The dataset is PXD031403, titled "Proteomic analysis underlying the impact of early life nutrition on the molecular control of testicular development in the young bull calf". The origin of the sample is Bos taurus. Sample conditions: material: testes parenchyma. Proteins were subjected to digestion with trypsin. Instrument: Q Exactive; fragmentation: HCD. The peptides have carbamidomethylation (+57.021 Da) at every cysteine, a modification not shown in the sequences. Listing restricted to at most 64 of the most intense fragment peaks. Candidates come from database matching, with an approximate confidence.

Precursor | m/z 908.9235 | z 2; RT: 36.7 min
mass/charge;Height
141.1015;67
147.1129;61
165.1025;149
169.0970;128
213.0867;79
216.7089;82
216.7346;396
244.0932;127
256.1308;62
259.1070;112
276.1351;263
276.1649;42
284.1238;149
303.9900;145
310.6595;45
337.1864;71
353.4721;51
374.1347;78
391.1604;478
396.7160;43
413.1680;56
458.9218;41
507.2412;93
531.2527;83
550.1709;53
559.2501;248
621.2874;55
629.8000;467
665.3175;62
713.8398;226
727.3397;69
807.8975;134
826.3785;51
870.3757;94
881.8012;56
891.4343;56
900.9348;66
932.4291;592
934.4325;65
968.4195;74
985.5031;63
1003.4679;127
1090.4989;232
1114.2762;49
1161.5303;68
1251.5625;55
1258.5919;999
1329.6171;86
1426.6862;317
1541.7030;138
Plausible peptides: {"FQDPAPASAPQEATDGSK": "99%"}
Molecular formula: C77H117N21O30
Mass error: +2.7 ppm
Matched intensity: 75%
Bond coverage: 10 of 17
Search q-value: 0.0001
Observed mass: 1815.832 Da
Stretches of unproven order: F1-Q2, P10-A13, T14-S17
Peak identities: 147.1129 -> y1, 507.2412 -> y5, 932.4291 -> y9, 1003.4679 -> y10, 1090.4989 -> y11, 1161.5303 -> y12, 1258.5919 -> y13, 629.8000 -> y13^2, 1329.6171 -> y14, 665.3175 -> y14^2, 1426.6862 -> y15, 713.8398 -> y15^2, 1541.7030 -> y16, 276.1351 -> b2, 391.1604 -> b3, 559.2501 -> b5, 727.3397 -> b7, 621.2874 -> y13-NH3^2, 826.3785 -> y17-H2O^2, 259.1070 -> b2-NH3, 374.1347 -> b3-NH3, 531.2527 -> a5, 141.1015 -> internal PA-CO, 169.0970 -> internal PA, 213.0867 -> internal DP, 244.0932 -> internal QD, 256.1308 -> internal PAS, 284.1238 -> internal DPA, 337.1864 -> internal PAPA